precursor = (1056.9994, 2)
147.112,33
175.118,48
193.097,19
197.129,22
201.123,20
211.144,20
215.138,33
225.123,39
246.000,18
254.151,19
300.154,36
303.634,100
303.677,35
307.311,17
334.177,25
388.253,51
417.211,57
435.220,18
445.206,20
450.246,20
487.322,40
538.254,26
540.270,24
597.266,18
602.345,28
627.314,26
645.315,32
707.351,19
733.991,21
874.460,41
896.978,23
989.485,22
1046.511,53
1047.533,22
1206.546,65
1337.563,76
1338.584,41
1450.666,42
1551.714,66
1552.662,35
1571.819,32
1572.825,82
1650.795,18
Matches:
1) ELGYVTLMC(cam)GDGTNDVGALK (confidence 99%)
Molecular formula: C89H145N23O32S2; Calculated monoisotopic mass: 2111.9867 Da; Matched intensity: 49%; Protein's organism: Homo sapiens; Observed mass: 2111.984 Da; Stretches of unproven order: E1-G3, G12-N14, G17-L19
Fragment ions: 147.112 y1, 388.253 y4, 487.322 y5, 602.345 y6, 874.460 y9, 989.485 y10, 1046.511 y11, 1206.546 y12, 1337.563 y13, 1450.666 y14, 1551.714 y15, 1650.795 y16, 300.154 b3, 225.123 b2-H2O, 445.206 b4-H2O, 645.315 b6-H2O, 215.138 a2, 201.123 internal VT, 334.177 internal LGY

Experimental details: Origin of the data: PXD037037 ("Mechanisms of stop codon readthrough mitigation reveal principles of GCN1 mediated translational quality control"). Species listed for the study: Caenorhabditis elegans and Homo sapiens. The digesting enzyme was trypsin. Fragmentation: HCD; instrument: Q Exactive HF.